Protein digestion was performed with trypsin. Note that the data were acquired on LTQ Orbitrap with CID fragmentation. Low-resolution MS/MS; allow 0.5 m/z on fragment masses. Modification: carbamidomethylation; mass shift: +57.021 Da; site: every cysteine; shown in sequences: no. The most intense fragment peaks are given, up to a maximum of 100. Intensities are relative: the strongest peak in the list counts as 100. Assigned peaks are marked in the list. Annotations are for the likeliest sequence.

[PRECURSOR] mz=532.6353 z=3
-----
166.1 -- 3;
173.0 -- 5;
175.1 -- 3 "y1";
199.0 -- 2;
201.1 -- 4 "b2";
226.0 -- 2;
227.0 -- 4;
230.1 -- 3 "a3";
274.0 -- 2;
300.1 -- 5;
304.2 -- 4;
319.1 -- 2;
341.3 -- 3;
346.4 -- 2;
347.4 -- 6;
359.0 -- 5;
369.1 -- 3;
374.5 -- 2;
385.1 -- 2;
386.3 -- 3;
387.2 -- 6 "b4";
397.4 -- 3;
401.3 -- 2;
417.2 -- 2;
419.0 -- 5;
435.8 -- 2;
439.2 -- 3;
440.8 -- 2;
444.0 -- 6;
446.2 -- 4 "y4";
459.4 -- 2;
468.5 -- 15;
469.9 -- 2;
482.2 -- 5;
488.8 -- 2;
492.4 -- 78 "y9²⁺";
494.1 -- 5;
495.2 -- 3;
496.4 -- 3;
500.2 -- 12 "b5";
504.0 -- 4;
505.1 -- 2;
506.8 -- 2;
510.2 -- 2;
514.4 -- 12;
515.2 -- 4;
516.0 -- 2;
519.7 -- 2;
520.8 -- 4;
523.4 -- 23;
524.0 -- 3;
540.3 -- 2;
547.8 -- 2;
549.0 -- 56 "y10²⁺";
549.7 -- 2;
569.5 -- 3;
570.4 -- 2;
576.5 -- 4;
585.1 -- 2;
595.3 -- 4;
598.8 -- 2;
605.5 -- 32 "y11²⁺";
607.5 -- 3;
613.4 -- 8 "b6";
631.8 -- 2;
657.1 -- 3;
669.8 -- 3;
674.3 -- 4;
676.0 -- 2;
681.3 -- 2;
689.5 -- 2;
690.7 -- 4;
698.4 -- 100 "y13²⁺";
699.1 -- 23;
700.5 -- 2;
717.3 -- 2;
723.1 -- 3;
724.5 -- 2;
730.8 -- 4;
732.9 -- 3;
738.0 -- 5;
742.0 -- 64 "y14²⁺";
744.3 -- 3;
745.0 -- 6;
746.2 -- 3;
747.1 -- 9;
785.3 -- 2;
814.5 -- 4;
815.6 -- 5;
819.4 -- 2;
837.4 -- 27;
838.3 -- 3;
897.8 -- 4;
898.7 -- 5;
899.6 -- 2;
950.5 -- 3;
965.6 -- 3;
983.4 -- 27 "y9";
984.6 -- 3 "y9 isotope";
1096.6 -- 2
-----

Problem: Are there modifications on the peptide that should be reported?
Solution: The answer is no.

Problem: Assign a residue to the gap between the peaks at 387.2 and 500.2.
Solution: The gap equals 113.0 and corresponds to leucine or isoleucine (L/I), which has a residue mass of 113.1.

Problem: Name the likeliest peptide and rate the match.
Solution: {"ISGELLPGVFHVTAR": "very strong"}

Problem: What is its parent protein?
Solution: Pyruvate:ferredoxin oxidoreductase (nifJ_3, A0A136WEC6, Anaerotignum neopropionicum), residues 100 to 114.